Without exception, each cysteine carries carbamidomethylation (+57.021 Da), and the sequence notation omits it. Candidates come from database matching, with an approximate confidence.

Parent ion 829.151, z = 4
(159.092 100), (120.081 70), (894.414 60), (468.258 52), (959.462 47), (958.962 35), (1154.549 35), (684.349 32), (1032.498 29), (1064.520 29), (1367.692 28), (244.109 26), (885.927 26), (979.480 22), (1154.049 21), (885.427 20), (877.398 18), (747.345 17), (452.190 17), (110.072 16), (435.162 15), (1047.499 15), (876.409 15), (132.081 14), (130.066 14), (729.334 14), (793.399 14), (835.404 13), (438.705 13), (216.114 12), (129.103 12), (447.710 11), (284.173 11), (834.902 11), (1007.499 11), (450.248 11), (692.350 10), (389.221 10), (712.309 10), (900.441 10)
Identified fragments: 284.173: y2 +HK, 468.258: y4 +PS, 692.350: y6 +SH, 793.399: y7 +T, 979.480: y8 +W, 1367.692: y11 +PYK, 684.349: y11(2+), 834.902: y13(2+) +WD, 885.427: y14(2+) +T, 958.962: y15(2+) +F, 1032.498: y16(2+) +F, 1154.049: y18(2+) +GW, 452.190: b4, 747.345: b7 +PPT, 894.414: b8 +F, 447.710: b8(2+), 1007.499: b9 +I, 1064.520: b10 +G, 129.103: y1-H2O, 450.248: y4-H2O, 435.162: b4-NH3, 729.334: b7-H2O, 876.409: b8-H2O, 438.705: b8-H2O(2+), 1047.499: b10-NH3, 216.114: int(GW-CO), 244.109: int(GW), 389.221: int(PYK), 110.072: H immonium, 120.081: F immonium, 159.092: W immonium, 835.404: y13(2+) isotope, 885.927: y14(2+) isotope, 959.462: y15(2+) isotope, 1154.549: y18(2+) isotope
Peptide candidates:
1. QGHEPPTFIGWFFTWDPYKWTSHPSHK 0.99
Molecular formula: C161H209N39O39
Bond coverage: 15 of 26
Measured neutral mass: 3312.575 Da
Order not fixed by the main ion series: Q1-E4, P5-T7, W15-D16, P17-K19, S22-H23, P24-S25, H26-K27

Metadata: The sample was sourced from Homo sapiens. Peptides were generated by digestion with trypsin. Peptides were fragmented with HCD.